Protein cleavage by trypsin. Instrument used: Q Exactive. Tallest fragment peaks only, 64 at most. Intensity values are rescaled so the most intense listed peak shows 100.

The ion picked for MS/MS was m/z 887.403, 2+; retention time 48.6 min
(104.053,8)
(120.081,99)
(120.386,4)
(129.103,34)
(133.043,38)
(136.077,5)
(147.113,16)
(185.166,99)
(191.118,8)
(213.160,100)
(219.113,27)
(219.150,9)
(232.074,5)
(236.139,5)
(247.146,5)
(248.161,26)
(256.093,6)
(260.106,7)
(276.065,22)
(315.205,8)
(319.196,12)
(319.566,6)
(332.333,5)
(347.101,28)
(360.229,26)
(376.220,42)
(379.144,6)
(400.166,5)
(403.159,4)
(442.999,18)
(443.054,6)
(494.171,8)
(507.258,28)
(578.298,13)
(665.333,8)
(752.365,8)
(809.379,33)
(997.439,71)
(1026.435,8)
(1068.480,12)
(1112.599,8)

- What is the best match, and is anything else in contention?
  #1 IVFAC[Carbamidomethyl]DAGMGSSAMGATK - firm, 99%

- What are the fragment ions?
  104.05 imm(M)
120.08 imm(F)
129.10 y1-H2O
133.04 imm(C(cam))
147.11 y1
185.17 a2
191.12 int(FA-CO)
213.16 b2
219.11 int(FA)
219.15 int(VF-CO)
232.07 int(AC[Carbamidomethyl])
247.15 int(VF)
248.16 y2
260.11 int(AGM)
276.07 int(C[Carbamidomethyl]D)
319.20 y3
347.10 int(AC[Carbamidomethyl]D)
360.23 b3
376.22 y4
379.14 int(FAC[Carbamidomethyl])
494.17 int(FAC[Carbamidomethyl]D)
507.26 y5
578.30 y6
665.33 y7
752.37 y8
809.38 y9
997.44 y11
1068.48 y12

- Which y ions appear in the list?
  y1, y2, y3, y4, y5, y6, y7, y8, y9, y11 and y12.

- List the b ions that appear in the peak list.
  b2 and b3.

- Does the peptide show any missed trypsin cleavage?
  None present.